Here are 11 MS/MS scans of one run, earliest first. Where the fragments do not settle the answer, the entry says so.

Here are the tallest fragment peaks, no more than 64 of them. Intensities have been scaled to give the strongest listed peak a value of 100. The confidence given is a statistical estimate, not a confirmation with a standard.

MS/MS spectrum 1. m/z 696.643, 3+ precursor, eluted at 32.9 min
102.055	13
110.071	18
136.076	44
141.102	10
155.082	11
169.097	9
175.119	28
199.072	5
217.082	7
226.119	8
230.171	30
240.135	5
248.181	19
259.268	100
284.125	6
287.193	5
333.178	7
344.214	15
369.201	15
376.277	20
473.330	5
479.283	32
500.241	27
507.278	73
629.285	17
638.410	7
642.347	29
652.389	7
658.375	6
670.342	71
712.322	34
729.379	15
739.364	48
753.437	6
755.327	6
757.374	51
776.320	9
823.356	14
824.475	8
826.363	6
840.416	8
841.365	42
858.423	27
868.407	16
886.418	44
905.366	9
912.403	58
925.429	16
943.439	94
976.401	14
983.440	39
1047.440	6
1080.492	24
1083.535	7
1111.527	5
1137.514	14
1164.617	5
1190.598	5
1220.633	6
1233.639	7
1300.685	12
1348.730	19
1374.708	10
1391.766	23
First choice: (+229.16)-GGYYSEGPAAEM(+15.99)EMGHR selected as M+1 (confidence 99%)
Share of listed intensity explained: 77%
Fragment ions: 943.439 [b7] | 507.278 [b3] | 670.342 [b4] | 912.403 [y8-CH4SO] | 757.374 [b5] | 739.364 [b5-H2O] | 136.076 [immonium Y] | 886.418 [b6] | 841.365 [y7-CH4SO] | 983.440 [y9-CH4SO] | 712.322 [y6-CH4SO] | 479.283 [a3] | 230.171 [whole tag] | 642.347 [a4] | 175.119 [y1] | 858.423 [a6] | 500.241 [y4] | 1080.492 [y10-CH4SO] | 110.071 [immonium H] | 629.285 [y5] | 868.407 [b6-H2O] | 925.429 [b7-H2O] | 344.214 [b2] | 729.379 [a5] | 369.201 [y3] | 976.401 [y8] | 1137.514 [y11-CH4SO] | 102.055 [immonium E] | 155.082 [int GP] | 141.102 [int PA-CO] | 905.366 [y7] | 776.320 [y6] | 169.097 [int PA] | 226.119 [int GPA] | 217.082 [int SE] | 1083.535 [a9] | 1047.440 [y9] | 284.125 [int EGP] | 240.135 [int PAA] | 1111.527 [b9] | 199.072 [int SE-H2O] | 287.193 [b1]

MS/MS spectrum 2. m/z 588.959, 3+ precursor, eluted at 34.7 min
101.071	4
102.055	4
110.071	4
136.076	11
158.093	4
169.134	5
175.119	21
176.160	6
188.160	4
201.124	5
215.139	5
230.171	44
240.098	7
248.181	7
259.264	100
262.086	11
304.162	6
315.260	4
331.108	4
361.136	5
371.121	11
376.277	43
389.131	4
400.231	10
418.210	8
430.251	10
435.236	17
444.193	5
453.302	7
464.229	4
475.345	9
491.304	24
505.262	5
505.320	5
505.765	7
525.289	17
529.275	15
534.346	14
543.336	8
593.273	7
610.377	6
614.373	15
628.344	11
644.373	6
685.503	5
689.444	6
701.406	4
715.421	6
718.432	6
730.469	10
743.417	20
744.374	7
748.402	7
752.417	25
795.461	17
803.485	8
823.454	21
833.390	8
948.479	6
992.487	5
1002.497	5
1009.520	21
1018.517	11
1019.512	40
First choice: NM(+15.99)SIEQQAEQVDK(+229.16) (confidence 75%)
Fragment ions: 230.171 [whole tag] | 376.277 [y1] | 491.304 [y2] | 262.086 [b2] | 718.432 [y4] | 444.193 [b4-H2O] | 701.406 [y4-NH3] | 331.108 [b3-H2O] | 102.055 [immonium E] | 101.071 [immonium Q]

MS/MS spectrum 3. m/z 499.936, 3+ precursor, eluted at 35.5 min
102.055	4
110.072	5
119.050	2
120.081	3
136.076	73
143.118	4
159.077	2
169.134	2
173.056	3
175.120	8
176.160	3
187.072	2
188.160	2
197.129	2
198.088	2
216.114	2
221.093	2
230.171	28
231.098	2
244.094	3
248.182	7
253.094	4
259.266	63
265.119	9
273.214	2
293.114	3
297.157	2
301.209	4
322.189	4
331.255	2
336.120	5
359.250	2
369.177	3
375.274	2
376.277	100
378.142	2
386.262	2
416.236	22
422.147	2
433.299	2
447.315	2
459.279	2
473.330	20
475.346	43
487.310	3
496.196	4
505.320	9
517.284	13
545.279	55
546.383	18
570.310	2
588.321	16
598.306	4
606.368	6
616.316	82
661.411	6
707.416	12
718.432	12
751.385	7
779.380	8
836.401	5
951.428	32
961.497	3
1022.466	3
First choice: (+229.16)-ADEAYGDAVK(+229.16) selected as M+1 (confidence 99%)
Share of listed intensity explained: 73%
Fragment ions: 376.277 [y1] | 616.316 [b4] | 136.076 [immonium Y] | 545.279 [b3] | 475.346 [y2] | 951.428 [b7] | 230.171 [whole tag] | 416.236 [b2] | 546.383 [y3] | 588.321 [a4] | 517.284 [a3] | 718.432 [y5] | 779.380 [b5] | 751.385 [a5] | 661.411 [y4] | 336.120 [int YGD] | 836.401 [b6] | 301.209 [b1] | 598.306 [b4-H2O] | 102.055 [immonium E] | 1022.466 [b8] | 173.056 [int GD] | 244.094 [int GDA] | 159.077 [int DA-CO] | 359.250 [y1-NH3] | 273.214 [a1] | 221.093 [int YG] | 187.072 [int DA]

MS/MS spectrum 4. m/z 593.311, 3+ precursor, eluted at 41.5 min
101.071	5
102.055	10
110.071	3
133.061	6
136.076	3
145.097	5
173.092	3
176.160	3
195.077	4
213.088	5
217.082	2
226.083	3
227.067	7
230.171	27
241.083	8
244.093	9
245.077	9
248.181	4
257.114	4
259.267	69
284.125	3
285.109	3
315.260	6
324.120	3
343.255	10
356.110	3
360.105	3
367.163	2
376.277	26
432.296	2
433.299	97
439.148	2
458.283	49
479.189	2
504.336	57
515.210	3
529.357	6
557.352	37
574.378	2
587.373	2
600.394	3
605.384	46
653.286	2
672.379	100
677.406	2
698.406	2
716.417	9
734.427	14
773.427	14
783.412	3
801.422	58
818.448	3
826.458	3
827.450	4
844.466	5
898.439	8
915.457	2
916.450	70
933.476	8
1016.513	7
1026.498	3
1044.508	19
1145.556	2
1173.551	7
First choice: (+229.16)-IDVDEN(+0.98)QETAGK(+229.16) (confidence 98%)
Share of listed intensity explained: 81%
Fragment ions: 672.379 [b4] | 433.299 [y2] | 916.450 [b6] | 801.422 [b5] | 504.336 [y3] | 458.283 [b2] | 605.384 [y4] | 557.352 [b3] | 230.171 [whole tag] | 376.277 [y1] | 1044.508 [b7] | 734.427 [y5] | 773.427 [a5] | 343.255 [b1] | 102.055 [immonium E] | 716.417 [y5-H2O] | 245.077 [int DE] | 244.093 [int N(+0.98)Q] | 898.439 [b6-H2O] | 1173.551 [b8] | 227.067 [int DE-H2O] | 1016.513 [a7] | 529.357 [a3] | 315.260 [a1] | 101.071 [immonium Q] | 145.097 [int TA-CO] | 783.412 [b5-H2O] | 1026.498 [b7-H2O] | 173.092 [int TA] | 360.105 [int DEN(+0.98)] | 587.373 [y4-H2O] | 1145.556 [a8] | 217.082 [int DE-CO]

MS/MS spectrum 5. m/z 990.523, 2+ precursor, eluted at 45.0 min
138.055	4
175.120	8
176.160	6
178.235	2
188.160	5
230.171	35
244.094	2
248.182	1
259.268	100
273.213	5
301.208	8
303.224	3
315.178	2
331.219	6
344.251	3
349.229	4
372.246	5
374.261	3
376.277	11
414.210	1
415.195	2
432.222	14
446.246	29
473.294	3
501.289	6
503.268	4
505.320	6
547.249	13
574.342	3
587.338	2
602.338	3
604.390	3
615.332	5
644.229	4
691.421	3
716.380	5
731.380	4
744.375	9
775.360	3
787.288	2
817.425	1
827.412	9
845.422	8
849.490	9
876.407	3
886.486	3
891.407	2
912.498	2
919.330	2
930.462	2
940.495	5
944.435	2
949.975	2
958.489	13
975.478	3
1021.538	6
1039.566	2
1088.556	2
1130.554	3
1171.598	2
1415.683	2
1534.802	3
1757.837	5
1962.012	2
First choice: (+229.16)-TDGVENIGDGTSVEK(+229.16) selected as M+1 (confidence 99%)
Share of listed intensity explained: 36%
Fragment ions: 230.171 [whole tag] | 446.246 [b2] | 376.277 [y1] | 827.412 [b6-H2O] | 849.490 [y6] | 845.422 [b6] | 505.320 [y2] | 331.219 [b1] | 1021.538 [y8] | 940.495 [b7-H2O] | 731.380 [b5] | 503.268 [b3] | 1130.554 [b9] | 574.342 [a4] | 602.338 [b4] | 691.421 [y4] | 303.224 [a1] | 604.390 [y3] | 817.425 [a6]

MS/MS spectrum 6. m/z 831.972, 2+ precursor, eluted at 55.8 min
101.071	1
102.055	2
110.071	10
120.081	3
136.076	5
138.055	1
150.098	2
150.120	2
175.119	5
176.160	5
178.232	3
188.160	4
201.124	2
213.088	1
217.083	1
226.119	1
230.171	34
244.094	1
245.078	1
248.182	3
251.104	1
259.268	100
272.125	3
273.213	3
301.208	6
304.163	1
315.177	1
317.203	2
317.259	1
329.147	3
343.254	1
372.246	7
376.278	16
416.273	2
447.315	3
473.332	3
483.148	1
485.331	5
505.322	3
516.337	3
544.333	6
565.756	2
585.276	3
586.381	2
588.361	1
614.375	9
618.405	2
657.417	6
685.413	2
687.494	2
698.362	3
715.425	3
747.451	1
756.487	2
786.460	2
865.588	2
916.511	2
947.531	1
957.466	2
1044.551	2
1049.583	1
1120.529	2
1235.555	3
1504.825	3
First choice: (+229.16)-AALETAEEIEK(+229.16) selected as M+1 (confidence 99%)
Share of listed intensity explained: 31%
Fragment ions: 230.171 [whole tag] | 376.278 [y1] | 614.375 [b4] | 372.246 [b2] | 301.208 [b1] | 485.331 [b3] | 715.425 [b5] | 505.322 [y2] | 273.213 [a1] | 586.381 [a4] | 1044.551 [b8] | 618.405 [y3] | 102.055 [immonium E] | 786.460 [b6] | 947.531 [y6] | 747.451 [y4]

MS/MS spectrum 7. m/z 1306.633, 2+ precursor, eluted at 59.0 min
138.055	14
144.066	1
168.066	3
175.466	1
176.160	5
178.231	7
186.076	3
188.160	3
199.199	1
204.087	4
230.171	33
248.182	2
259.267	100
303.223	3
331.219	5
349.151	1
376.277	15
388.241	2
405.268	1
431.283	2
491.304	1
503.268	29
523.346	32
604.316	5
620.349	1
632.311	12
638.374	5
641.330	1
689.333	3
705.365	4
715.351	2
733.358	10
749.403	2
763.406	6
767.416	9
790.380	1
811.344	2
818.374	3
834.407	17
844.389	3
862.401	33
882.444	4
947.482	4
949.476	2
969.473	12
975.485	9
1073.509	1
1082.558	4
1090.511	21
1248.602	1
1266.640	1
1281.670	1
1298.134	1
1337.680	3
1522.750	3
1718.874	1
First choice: (+229.16)-TGDETEIN(+0.98)GQGPTISDEDFK(+229.16) (confidence 90%)
Share of listed intensity explained: 61%
Fragment ions: 862.401 [b6] | 230.171 [whole tag] | 523.346 [y2] | 503.268 [b3] | 1090.511 [b8] | 834.407 [a6] | 376.277 [y1] | 632.311 [b4] | 969.473 [y6] | 733.358 [b5] | 975.485 [b7] | 767.416 [y4] | 331.219 [b1] | 604.316 [a4] | 638.374 [y3] | 705.365 [a5] | 882.444 [y5] | 1082.558 [y7] | 844.389 [b6-H2O] | 1522.750 [y12] | 303.223 [a1] | 1337.680 [y10] | 388.241 [b2] | 715.351 [b5-H2O] | 749.403 [y4-H2O] | 1298.134 [prec-NH3 2+]

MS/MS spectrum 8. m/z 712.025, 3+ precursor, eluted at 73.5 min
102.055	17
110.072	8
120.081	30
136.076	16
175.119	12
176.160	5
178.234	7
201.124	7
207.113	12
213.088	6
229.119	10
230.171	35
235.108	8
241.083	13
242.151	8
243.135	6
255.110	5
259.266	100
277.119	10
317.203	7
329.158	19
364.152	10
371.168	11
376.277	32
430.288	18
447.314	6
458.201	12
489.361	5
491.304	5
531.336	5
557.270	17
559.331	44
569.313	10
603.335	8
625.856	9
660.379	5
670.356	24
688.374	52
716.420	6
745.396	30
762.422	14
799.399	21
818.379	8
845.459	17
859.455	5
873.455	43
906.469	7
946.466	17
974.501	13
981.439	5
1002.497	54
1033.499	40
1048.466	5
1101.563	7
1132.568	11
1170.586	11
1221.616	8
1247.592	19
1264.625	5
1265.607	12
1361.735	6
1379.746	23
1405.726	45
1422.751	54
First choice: (+229.16)-SLEEGQEVSFEIVEGN(-17.03)R (confidence 75%)
Fragment ions: 1002.497 [b7] | 688.374 [b4] | 559.331 [b3] | 873.455 [b6] | 1033.499 [y9] | 230.171 [whole tag] | 120.081 [immonium F] | 745.396 [b5] | 670.356 [y6] | 799.399 [y7] | 329.158 [y3] | 430.288 [b2] | 845.459 [a6] | 102.055 [immonium E] | 946.466 [y8] | 557.270 [y5] | 974.501 [a7] | 207.113 [int SF-CO] | 175.119 [y1] | 458.201 [y4] | 1170.586 [b9-H2O] | 1132.568 [y10] | 277.119 [int FE] | 229.119 [int EV] | 364.152 [int SFE] | 235.108 [int SF] | 317.203 [b1] | 201.124 [int EV-CO] | 1101.563 [b8] | 243.135 [int LE] | 660.379 [a4] | 531.336 [a3] | 255.110 [y2-NH3]

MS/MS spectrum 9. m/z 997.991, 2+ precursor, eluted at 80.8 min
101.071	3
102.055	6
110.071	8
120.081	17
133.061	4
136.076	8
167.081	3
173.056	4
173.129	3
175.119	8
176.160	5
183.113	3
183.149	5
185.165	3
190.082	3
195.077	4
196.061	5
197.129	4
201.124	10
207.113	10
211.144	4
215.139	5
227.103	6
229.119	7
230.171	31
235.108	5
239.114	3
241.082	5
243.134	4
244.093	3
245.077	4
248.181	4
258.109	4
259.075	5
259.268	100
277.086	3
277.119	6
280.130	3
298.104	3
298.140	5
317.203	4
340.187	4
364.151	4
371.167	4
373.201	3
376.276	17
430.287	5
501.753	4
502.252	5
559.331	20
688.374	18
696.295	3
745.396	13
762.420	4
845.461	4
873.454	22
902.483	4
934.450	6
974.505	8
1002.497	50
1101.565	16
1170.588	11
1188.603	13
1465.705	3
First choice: (+229.16)-SLEEGQEVSFEIVEGN (confidence 99%)
Share of listed intensity explained: 45%; Specificity: one end was not made by the enzyme
Fragment ions: 1002.497 [b7] | 230.171 [whole tag] | 873.454 [b6] | 559.331 [b3] | 688.374 [b4] | 120.081 [immonium F] | 1101.565 [b8] | 745.396 [b5] | 1188.603 [b9] | 1170.588 [b9-H2O] | 974.505 [a7] | 102.055 [immonium E] | 430.287 [b2] | 364.151 [int SFE] | 173.056 [y2-NH3] | 845.461 [a6] | 317.203 [b1] | 133.061 [y1] | 190.082 [y2] | 101.071 [immonium Q]

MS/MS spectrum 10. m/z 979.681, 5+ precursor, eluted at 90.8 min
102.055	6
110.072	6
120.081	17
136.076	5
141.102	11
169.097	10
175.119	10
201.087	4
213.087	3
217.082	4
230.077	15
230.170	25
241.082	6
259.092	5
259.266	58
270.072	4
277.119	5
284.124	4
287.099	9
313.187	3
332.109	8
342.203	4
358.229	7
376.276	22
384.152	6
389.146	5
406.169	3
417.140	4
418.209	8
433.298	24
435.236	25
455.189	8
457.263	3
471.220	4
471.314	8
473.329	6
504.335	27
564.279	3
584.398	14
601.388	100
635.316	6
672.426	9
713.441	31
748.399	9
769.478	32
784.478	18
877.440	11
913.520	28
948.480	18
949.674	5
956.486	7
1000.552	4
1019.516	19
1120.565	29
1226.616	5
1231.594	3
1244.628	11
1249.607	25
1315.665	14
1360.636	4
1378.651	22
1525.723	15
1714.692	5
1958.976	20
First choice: (+229.16)-QLLEAESEDAIIDIINQHDK(+229.16)DDDEEEEEEEAAPAPAGK(+229.16) selected as M+1 (confidence 50%) / (+229.16)-QLLEAESEDAIIDIIN(+0.98)QHDK(+229.16)DDDEEEEEEEAAPAPAGK(+229.16) (confidence 30%) / (+229.16)-QLLEAESEDAIIDIINQ(+0.98)HDK(+229.16)DDDEEEEEEEAAPAPAGK(+229.16) (confidence 10%)
A deamidated peptide is hard to tell from a heavier isotope of the unmodified one.
Fragment ions (first sequence): 601.388 [y4] | 769.478 [y6] | 713.441 [b4] | 913.520 [b6] | 504.335 [y3] | 230.170 [whole tag] | 433.298 [y2] | 376.276 [y1] | 784.478 [b5] | 584.398 [b3] | 1315.665 [b10] | 141.102 [int AP-CO] | 1244.628 [b9] | 169.097 [int AP] | 672.426 [y5] | 471.314 [b2] | 332.109 [int SED] | 358.229 [b1] | 110.072 [immonium H] | 102.055 [immonium E] | 241.082 [int EE-H2O] | 1226.616 [b9-H2O] | 259.092 [int EE] | 201.087 [int EA] | 342.203 [int IID] | 1000.552 [b7] | 217.082 [int ES]

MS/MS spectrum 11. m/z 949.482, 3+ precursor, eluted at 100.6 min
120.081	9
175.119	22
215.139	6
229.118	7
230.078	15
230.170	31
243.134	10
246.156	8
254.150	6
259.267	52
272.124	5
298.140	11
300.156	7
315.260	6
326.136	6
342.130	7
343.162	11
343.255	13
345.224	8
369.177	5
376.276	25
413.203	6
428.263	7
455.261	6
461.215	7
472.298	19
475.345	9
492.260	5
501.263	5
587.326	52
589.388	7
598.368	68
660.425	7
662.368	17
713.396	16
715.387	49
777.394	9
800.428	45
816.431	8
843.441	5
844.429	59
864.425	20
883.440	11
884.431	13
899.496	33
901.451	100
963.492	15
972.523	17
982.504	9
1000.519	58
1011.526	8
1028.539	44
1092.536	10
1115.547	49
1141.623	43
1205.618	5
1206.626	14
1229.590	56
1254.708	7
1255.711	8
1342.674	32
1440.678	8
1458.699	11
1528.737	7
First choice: (+229.16)-IEN(+0.98)QEGVDNIDAILEVSDGLM(+15.99)VAR (confidence 99%)
Share of listed intensity explained: 83%
Fragment ions: 901.451 [b6] | 598.368 [y6-CH4SO] | 844.429 [b5] | 1000.519 [b7] | 1229.590 [b9] | 587.326 [b3] | 715.387 [b4] | 1115.547 [b8] | 800.428 [y15-H2O 2+] | 1028.539 [y10-CH4SO] | 1141.623 [y11-CH4SO] | 899.496 [y9-CH4SO] | 1342.674 [b10] | 230.170 [whole tag] | 175.119 [y1] | 864.425 [y8] | 472.298 [b2] | 972.523 [a7] | 662.368 [y6] | 713.396 [y7-CH4SO] | 963.492 [y9] | 230.078 [int DN] | 343.255 [b1] | 884.431 [b6-NH3] | 343.162 [int DNI] | 883.440 [b6-H2O] | 1092.536 [y10] | 243.134 [int LE] | 777.394 [y7] | 982.504 [b7-H2O] | 1440.678 [b11-NH3] | 246.156 [y2] | 816.431 [a5] | 345.224 [y3] | 1255.711 [y12-CH4SO isotope] | 1528.737 [b12] | 300.156 [int IDA] | 229.118 [int ID] | 1254.708 [y12-CH4SO] | 428.263 [y4-CH4SO] | 215.139 [int LE-CO] | 315.260 [a1] | 1205.618 [y11] | 272.124 [int GVD] | 492.260 [y4]

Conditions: Sample source (organism): Bacillus subtilis PY79. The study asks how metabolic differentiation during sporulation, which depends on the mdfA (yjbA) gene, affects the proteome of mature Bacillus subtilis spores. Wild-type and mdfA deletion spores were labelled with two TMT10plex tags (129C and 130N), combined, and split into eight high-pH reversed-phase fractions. Experimental condition: strain: PY79; material: mature spores; extract: high pH reversed-phase peptide fraction; fraction: 1. The proteins had been digested by trypsin. Tandem mass spectra were obtained on Orbitrap Fusion.